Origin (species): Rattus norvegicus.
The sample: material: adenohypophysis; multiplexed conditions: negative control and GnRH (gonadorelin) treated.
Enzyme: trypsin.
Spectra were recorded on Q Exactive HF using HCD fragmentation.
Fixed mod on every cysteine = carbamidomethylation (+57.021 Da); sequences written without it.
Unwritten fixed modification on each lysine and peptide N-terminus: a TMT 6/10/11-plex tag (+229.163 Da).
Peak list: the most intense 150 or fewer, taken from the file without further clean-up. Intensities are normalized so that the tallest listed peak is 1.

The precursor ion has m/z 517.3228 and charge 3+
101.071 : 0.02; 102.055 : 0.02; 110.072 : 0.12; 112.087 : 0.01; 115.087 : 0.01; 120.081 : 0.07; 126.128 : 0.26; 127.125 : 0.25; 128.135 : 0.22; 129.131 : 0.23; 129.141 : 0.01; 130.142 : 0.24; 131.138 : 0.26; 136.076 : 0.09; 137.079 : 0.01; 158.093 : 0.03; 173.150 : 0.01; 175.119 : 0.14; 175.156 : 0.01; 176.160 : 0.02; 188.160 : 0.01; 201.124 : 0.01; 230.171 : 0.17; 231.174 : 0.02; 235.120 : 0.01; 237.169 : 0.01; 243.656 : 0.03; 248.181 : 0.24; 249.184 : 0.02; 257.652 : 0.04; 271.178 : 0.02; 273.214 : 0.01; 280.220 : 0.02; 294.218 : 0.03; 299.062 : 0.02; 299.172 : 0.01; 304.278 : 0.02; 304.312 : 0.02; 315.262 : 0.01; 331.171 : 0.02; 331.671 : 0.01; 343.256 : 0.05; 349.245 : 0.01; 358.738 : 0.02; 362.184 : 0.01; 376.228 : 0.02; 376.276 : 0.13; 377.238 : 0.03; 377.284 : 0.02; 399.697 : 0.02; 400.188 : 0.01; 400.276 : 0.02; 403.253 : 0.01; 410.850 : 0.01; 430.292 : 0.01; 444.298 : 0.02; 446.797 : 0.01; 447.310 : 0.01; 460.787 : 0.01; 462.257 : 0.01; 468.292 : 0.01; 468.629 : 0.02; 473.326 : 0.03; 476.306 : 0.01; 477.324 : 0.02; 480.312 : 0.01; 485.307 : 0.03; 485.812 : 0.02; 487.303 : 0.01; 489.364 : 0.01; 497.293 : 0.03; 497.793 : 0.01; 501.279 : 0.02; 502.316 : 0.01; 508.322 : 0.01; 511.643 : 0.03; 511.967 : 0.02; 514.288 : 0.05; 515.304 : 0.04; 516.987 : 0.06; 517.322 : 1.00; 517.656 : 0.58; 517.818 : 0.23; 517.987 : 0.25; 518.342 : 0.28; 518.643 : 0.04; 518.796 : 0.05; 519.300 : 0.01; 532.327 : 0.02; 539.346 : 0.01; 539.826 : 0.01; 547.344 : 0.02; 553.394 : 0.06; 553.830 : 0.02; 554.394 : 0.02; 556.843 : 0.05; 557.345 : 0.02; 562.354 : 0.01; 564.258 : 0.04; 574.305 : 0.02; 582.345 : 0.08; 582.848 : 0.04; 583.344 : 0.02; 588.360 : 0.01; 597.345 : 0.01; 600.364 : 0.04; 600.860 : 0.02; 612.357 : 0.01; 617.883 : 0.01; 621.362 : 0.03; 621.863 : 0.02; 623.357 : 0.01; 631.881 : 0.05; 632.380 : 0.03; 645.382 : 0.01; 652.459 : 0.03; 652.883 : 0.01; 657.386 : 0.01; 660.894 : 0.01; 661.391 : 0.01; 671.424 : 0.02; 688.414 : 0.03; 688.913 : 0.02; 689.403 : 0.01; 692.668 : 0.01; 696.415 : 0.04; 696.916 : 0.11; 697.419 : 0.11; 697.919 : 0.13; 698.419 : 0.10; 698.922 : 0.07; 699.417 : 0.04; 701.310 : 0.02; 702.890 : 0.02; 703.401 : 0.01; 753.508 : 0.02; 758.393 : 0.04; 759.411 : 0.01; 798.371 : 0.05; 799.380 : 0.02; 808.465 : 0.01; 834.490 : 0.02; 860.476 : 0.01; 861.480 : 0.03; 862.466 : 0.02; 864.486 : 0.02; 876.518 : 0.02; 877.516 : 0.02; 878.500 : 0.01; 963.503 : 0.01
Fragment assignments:
mz,ion
175.119,y(1) +R
444.298,y(4) +GVL
671.424,y(6) +NI
834.490,y(7) +Y
294.218,b(1)++ +K
358.738,b(2)++ +E
497.293,b(4)++ +YN
553.830,b(5)++ +I
582.345,b(6)++ +G
631.881,b(7)++ +V
688.414,b(8)++ +L
158.093,y(1)-NH3
271.178,y(2)-NH3
623.357,b(7)-NH3++
511.643,prec-NH3+++
517.322,prec+++
102.055,imm(E)
112.087,imm(R-NH3)
136.076,imm(Y)
230.171,tag ion
126.128,reporter ion
127.125,reporter ion
128.135,reporter ion
129.131,reporter ion
129.141,reporter ion
130.142,reporter ion
131.138,reporter ion
137.079,imm(Y) isotope
231.174,tag ion isotope
497.793,b(4)++ isotope
517.656,prec+++ isotope
517.987,prec+++ 2nd isotope
582.848,b(6)++ isotope
632.380,b(7)++ isotope
688.913,b(8)++ isotope
Proposed peptide: KEYNIGVLR
Probability correct: 99%
Modified residues: only the fixed ones
Theoretical neutral mass: 1548.9394 Da
Matched intensity: 53%
Backbone bonds with an ion: 8 of 8
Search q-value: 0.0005
From protein: ubiquitinyl hydrolase 1 (Usp9x, A0A0G2K2C7)
Species: Rattus norvegicus
Residues whose order the peaks leave open: none
Further peaks fit a co-eluting peptide: LPLVTPHTQCR (3+, m/z 517.63): b(3) 553.394, y(4) 564.258, b(4) 652.459, b(5) 753.508, y(6) 798.371